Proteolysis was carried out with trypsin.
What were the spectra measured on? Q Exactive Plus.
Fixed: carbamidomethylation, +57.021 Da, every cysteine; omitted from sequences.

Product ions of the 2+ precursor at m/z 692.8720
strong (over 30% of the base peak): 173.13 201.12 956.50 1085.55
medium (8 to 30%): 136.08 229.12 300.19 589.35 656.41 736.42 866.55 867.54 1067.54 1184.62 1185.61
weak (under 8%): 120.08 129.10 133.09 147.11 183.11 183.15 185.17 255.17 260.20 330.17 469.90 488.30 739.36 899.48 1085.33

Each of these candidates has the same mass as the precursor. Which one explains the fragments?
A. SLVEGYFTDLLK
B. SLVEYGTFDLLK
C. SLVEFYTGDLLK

Selected: A, SLVEGYFTDLLK. b and y ions that find a matching peak: 11 for A, 9 for B and 9 for C.

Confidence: 99%
Fragment annotation:
mz,ion
120.08,F immonium
129.10,y1-H2O+
136.08,Y immonium
147.11,y1+
173.13,a2+
183.11,b2-H2O+
201.12,b2+
229.12,int. VE
260.20,y2+
300.19,b3+
330.17,int. TDL
488.30,y4+
589.35,y5+
736.42,y6+
899.48,y7+
956.50,y8+
1067.54,y9-H2O+
1085.55,y9+
1184.62,y10+